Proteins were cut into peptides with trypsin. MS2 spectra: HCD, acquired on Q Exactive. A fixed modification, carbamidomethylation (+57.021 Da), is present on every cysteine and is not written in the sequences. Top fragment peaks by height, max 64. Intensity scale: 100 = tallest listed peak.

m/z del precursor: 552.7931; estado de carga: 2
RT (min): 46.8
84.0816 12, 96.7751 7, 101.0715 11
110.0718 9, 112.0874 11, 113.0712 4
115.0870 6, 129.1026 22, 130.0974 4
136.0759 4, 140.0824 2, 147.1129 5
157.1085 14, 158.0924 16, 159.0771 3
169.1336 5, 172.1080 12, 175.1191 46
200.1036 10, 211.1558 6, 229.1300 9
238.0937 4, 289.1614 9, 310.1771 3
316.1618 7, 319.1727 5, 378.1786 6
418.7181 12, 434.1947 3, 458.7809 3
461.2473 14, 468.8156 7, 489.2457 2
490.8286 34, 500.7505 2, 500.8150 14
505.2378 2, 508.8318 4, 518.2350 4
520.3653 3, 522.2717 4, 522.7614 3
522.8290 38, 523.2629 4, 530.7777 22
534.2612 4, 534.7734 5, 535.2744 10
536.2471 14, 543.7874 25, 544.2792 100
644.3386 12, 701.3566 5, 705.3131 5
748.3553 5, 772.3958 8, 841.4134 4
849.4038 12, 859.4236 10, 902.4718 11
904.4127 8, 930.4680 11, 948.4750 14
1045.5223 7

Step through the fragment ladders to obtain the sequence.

Precursor (2+) at m/z 552.7931: neutral mass 1103.572 Da.

y ions in order from the C-terminus, measured from water plus a proton (19.018):
y1 175.1191: +156.1013 = R
y ion 461.2473: +286.1282 = a gap that this step does not resolve
y ion 748.3553: +287.1080 = a gap consistent with T + W
y ion 849.4038: +101.0485 = T
y ion 948.4750: +99.0712 = V
Step from the last y ion to MH+: 156.10 = R

Reading the b ions from the N-terminus, with a proton (1.007) as the start:
b ion 644.3386: +643.3313 = a gap that this step does not resolve
b ion 701.3566: +57.0180 = G
b ion 772.3958: +71.0392 = A
b ion 859.4236: +87.0278 = S
b ion 930.4680: +71.0444 = A
Step from the last b ion to MH+ less water: 156.10 = R

That gives RVT<287.1080>GASAR; these steps do not settle the rest.

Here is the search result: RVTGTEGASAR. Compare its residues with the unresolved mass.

287.1080: GTE, 287.112 by calculation
The peptide's calculated mass is 1103.568 Da.

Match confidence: very strong, 99%
Fragment assignments:
112.0874,immonium R-NH3
157.1085,y1-H2O
158.0924,y1-NH3
159.0771,int. TG
175.1191,y1
229.1300,y2-NH3
316.1618,y3-NH3
461.2473,y5
543.7874,parent-H2O^2
544.2792,parent-NH3^2
644.3386,b6
701.3566,b7
748.3553,y8
772.3958,b8
841.4134,b9-H2O
849.4038,y9
859.4236,b9
902.4718,a10
930.4680,b10
948.4750,y10